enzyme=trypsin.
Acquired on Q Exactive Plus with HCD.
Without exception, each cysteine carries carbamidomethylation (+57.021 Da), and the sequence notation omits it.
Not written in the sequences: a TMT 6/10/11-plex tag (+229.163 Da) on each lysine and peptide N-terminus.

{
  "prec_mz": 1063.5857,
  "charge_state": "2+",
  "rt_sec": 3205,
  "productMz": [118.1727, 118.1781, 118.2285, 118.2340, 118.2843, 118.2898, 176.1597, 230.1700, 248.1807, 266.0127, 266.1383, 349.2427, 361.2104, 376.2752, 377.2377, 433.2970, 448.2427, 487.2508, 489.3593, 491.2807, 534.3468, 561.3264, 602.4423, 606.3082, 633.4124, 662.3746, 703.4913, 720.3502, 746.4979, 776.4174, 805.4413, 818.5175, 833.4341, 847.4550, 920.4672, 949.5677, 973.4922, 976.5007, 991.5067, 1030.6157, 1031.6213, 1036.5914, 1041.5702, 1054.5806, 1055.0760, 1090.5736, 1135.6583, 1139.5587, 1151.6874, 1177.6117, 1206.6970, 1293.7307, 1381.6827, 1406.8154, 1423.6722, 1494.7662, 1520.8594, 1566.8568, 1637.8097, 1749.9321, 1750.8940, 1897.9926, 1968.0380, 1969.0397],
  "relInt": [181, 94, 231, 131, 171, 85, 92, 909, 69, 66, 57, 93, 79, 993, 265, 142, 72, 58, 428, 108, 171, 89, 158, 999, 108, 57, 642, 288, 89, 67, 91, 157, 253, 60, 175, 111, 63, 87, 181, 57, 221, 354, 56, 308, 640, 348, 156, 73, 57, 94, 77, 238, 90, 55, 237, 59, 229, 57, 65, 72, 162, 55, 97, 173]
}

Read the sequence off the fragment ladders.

The precursor at m/z 1063.5857, charge 2+, has a neutral mass of 2125.157 Da.

y ladder as read from the C-terminus, with water plus a proton (19.018) as the base:
y1 376.2752: +357.2574 = K(+229.16)
y2 489.3593: +113.0841 = L/I
y3 602.4423: +113.0830 = L/I
y4 703.4913: +101.0490 = T
y5 818.5175: +115.0262 = D
y6 949.5677: +131.0502 = M
y7 1036.5914: +87.0237 = S
y8 1135.6583: +99.0669 = V
y9 1206.6970: +71.0387 = A
y10 1293.7307: +87.0337 = S
y11 1406.8154: +113.0847 = L/I
y12 1520.8594: +114.0440 = N
y14 1749.9321: +229.0727 = a gap consistent with D + N
Step from the final y ion to the whole peptide (MH+): 376.23 = F with the terminal +229.16

b fragments, read from the N-terminus, starting with one proton (1.007):
b1 377.2377: +376.2304 = F with the terminal +229.16
b2 491.2807: +114.0430 = N
b3 606.3082: +115.0275 = D
b4 720.3502: +114.0420 = N
b5 833.4341: +113.0839 = L/I
b6 920.4672: +87.0331 = S
b7 991.5067: +71.0395 = A
b8 1090.5736: +99.0669 = V
b9 1177.6117: +87.0381 = S
b11 1423.6722: +246.0605 = a gap consistent with D + M
b13 1637.8097: +214.1375 = a gap consistent with L/I + T
b14 1750.8940: +113.0843 = L/I
Delta mass, final b ion to full peptide (MH+ minus water): 357.26 = K(+229.16)

Record: peptide FNDNLSAVSMDTLLK, matched; mass 2125.149 Da, calculated. These steps cannot tell L from I.

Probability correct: 99%
Marked peaks: 230.17 is whole tag, 349.24 is a(1), 376.28 is y(1), 377.24 is b(1), 489.36 is y(2), 491.28 is b(2), 602.44 is y(3), 606.31 is b(3), 703.49 is y(4), 720.35 is b(4), 805.44 is a(5), 818.52 is y(5), 833.43 is b(5), 920.47 is b(6), 949.57 is y(6), 973.49 is b(7)-H2O, 991.51 is b(7), 1036.59 is y(7), 1054.58 is p-H2O++, 1055.08 is p-NH3++, 1090.57 is b(8), 1135.66 is y(8), 1177.61 is b(9), 1206.70 is y(9), 1293.73 is y(10), 1406.82 is y(11), 1423.67 is b(11), 1520.86 is y(12), 1637.81 is b(13), 1749.93 is y(14), 1750.89 is b(14)